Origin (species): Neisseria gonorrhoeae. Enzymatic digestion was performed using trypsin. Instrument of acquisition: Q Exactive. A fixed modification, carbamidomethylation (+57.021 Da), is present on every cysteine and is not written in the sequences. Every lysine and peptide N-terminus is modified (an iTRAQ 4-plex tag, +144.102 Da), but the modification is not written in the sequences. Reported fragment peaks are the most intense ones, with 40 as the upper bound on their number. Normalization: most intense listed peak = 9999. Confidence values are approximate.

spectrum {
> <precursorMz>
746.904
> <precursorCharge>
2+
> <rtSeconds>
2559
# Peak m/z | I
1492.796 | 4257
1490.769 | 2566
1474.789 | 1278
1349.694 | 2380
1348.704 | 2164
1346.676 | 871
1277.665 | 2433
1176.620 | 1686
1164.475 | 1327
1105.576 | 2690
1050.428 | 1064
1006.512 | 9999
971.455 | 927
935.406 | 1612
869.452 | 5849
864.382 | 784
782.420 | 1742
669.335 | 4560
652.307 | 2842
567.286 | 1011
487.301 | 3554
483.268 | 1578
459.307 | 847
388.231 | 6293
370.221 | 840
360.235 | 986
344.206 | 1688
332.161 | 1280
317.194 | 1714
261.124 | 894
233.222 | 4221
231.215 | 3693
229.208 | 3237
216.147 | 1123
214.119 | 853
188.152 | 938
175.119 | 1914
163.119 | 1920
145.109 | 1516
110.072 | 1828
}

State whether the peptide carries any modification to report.
No, there is none to report.

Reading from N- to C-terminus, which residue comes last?
R = arginine.

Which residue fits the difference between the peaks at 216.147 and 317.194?
The interval measures 101.047 and matches threonine (T), residue mass 101.048.

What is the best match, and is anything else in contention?
ATAVHSIPYAYR (secure)

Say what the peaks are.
{"y1": 175.119, "y5": 669.335, "y6": 782.420, "y7": 869.452, "y8": 1006.512, "y9": 1105.576, "y10": 1176.620, "y11": 1277.665, "b1": 216.147, "b2": 317.194, "b3": 388.231, "b4": 487.301, "y5-17": 652.307, "b3-18": 370.221, "a1": 188.152, "a3": 360.235, "a4": 459.307, "precursor": 1492.796, "internal PY": 261.124, "internal PYA": 332.161, "imm. H": 110.072, "whole tag": 145.109}

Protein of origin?
Spermidine synthase (E8M63_07790, A0AAX2TPW1), residues 402 to 413; number of other genes with the same peptide: 3.